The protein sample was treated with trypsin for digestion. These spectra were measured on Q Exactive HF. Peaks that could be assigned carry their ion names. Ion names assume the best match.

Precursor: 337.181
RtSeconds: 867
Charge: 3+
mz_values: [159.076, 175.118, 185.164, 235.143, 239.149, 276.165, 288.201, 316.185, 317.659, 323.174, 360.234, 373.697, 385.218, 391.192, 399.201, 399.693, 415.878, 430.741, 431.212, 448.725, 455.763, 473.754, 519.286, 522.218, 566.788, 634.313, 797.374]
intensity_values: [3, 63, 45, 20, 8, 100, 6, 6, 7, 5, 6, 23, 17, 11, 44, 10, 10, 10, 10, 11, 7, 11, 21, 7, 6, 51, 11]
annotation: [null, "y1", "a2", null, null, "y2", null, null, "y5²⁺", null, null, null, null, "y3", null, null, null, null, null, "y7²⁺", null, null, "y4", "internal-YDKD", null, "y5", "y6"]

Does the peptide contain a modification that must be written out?
No, none.

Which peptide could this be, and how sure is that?
IVYDKDTR
Confidence: 99%
Runners-up: none